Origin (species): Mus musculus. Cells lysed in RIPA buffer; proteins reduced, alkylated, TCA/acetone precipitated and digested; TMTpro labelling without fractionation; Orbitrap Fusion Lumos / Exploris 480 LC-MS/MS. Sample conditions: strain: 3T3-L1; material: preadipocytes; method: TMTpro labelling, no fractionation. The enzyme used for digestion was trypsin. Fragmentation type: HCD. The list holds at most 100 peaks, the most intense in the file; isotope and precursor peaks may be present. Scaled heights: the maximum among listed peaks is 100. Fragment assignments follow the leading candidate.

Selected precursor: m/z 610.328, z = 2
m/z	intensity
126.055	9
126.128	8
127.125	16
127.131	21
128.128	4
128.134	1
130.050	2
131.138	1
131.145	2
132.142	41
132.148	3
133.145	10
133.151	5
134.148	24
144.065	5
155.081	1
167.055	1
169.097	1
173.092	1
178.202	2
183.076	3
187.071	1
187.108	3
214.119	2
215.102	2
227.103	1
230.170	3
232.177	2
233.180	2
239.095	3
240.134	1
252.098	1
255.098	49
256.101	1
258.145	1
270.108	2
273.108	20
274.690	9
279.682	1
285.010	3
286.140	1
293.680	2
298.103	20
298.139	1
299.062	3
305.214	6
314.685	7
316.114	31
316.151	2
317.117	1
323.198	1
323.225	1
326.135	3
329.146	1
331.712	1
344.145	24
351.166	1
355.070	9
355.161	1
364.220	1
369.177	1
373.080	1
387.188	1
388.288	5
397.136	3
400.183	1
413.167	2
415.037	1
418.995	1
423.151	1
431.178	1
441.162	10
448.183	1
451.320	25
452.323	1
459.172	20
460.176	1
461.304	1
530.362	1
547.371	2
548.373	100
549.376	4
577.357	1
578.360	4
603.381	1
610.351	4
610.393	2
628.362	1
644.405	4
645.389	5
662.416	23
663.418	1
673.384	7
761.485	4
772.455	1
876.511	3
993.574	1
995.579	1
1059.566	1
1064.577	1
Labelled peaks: 451.320 y1 +K(tmtpro), 548.373 y2 +P, 662.416 y3 +N, 761.485 y4 +V, 876.511 y5 +D, 144.065 b1 +(ac)-T, 273.108 b2 +E, 344.145 b3 +A, 459.172 b4 +D, 530.362 y2-H2O, 644.405 y3-H2O, 645.389 y3-NH3, 1059.566 y7-NH3, 255.098 b2-H2O, 326.135 b3-H2O, 441.162 b4-H2O, 316.151 a3, 431.178 a4, 187.071 int. AD, 187.108 int. DV-CO, 214.119 int. VN, 215.102 int. DV, 286.140 int. ADV, 298.103 int. EAD-H2O, 316.114 int. EAD, 329.146 int. DVN, 400.183 int. ADVN, 305.214 intact tag, 126.128 reporter, 127.125 reporter, 127.131 reporter, 128.128 reporter, 128.134 reporter, 131.138 reporter, 131.145 reporter, 132.142 reporter, 132.148 reporter, 133.145 reporter, 133.151 reporter, 134.148 reporter, 256.101 b2-H2O 13C, 317.117 int. EAD 13C, 452.323 y1 13C, 460.176 b4 13C, 549.376 y2 13C, 663.418 y3 13C
Possible sequences:
  (ac)-TEADVNPK(tmtpro): near certain
PTMs: acetylation on the N-terminus and a TMTpro tag on K8
Chemical formula: C46[13C]7H87N11[15N]2O19
Calculated monoisotopic mass: 1218.6417 Da
Cleavages seen: 7 of 7
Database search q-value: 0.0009
Organism: Mus musculus
Order taken from the database: none